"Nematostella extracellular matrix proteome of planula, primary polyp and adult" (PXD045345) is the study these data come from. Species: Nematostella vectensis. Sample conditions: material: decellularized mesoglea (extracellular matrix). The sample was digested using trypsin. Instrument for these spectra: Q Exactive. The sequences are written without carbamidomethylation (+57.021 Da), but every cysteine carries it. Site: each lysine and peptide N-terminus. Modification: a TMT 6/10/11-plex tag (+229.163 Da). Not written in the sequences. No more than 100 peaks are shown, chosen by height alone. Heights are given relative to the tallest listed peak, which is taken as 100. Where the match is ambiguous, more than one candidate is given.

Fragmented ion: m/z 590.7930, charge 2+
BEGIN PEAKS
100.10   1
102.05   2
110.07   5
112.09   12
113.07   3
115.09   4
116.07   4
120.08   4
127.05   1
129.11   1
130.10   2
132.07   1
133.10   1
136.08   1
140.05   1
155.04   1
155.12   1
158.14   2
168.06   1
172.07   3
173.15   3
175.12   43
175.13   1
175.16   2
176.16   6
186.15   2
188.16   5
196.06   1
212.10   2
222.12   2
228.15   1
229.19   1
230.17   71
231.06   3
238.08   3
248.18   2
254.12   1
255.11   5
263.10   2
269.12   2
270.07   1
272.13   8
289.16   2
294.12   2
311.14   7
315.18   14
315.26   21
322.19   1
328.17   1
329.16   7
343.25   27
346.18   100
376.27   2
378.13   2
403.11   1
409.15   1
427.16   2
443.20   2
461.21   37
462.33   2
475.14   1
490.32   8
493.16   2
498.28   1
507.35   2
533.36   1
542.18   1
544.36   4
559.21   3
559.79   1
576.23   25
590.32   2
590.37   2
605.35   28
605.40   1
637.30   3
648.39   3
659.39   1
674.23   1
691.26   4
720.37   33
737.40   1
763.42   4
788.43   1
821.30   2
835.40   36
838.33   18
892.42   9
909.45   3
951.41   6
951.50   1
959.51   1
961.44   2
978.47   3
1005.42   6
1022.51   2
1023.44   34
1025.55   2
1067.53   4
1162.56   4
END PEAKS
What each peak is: y1 at 175.12; y2 at 289.16; y3 at 346.18; y4 at 461.21; y5 at 576.23; y6 at 691.26; y7 at 838.33; b1 at 343.25; b2 at 490.32; b3 at 605.35; b4 at 720.37; b5 at 835.40; b6 at 892.42; y2-NH3 at 272.13; y3-H2O at 328.17; y3-NH3 at 329.16; y4-H2O at 443.20; y5-NH3 at 559.21; y6-NH3 at 674.23; y7-NH3 at 821.30; a1 at 315.26; a2 at 462.33; int. GN at 172.07; int. DD at 231.06; int. FD at 263.10; int. FDD at 378.13; int. DDDG at 403.11; int. FDDD at 493.16; immonium R-NH3 at 112.09; immonium F at 120.08; immonium R at 129.11; whole tag at 230.17
Peptide call: IFDDDGNR, 99%
Modifications: only the fixed ones
Theoretical neutral mass: 1179.5723 Da
Precursor error: -0.7 ppm
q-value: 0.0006
Protein match: EF-hand domain-containing protein (NEMVEDRAFT_v1g131227, A7STK5)
Position in protein: 51-58
Taxon: Nematostella vectensis
Precursor neutral mass: 1179.571 Da